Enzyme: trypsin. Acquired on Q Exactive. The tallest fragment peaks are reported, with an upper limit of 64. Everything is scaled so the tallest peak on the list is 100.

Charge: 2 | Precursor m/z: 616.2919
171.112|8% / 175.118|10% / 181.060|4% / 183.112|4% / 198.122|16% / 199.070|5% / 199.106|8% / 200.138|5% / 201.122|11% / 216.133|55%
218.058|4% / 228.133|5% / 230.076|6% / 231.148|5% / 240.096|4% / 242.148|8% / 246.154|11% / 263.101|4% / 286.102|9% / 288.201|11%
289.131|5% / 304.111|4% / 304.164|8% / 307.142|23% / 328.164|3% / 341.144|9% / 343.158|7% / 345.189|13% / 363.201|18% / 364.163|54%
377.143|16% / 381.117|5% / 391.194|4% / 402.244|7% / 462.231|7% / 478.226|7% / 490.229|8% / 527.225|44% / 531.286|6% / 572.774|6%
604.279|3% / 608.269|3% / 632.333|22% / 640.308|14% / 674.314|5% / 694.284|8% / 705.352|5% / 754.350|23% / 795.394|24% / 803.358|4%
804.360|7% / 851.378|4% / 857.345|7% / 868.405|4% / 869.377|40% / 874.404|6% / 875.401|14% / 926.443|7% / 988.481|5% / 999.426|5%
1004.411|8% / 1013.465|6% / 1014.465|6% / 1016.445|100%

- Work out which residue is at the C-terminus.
  K (lysine).

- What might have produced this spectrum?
  SKFDNLYGC(cam)K [almost certain, 99%]

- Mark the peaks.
  1016.45 [y8]; 216.13 [b2]; 364.16 [y3]; 527.23 [y4]; 869.38 [y7]; 754.35 [y6]; 307.14 [y2]; 363.20 [b3]; 377.14 [int(FDN)]; 198.12 [b2-H2O]; 640.31 [y5]; 345.19 [b3-H2O]; 199.11 [b2-NH3]; 490.23 [int(FDNL)]; 478.23 [b4]; 343.16 [int(DNL)]; 572.77 [y9++]; 230.08 [int(DN)]; 999.43 [y8-NH3]; 381.12 [int(YGC(cam))]; 200.14 [int(NL-CO)]; 289.13 [y2-H2O]; 228.13 [int(NL)]; 705.35 [b6]; 391.19 [int(KFD)]; 263.10 [int(FD)]; 218.06 [int(GC(cam))]

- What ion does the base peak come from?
  Peak m/z 1016.445 -> y8: the last 8 residues (FDNLYGCK), charge 1+.

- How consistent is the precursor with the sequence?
  Error -0.9 ppm vs. calculated m/z 616.2924.

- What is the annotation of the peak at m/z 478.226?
  m/z 478.226 is b4: the first 4 residues (SKFD), charge 1+.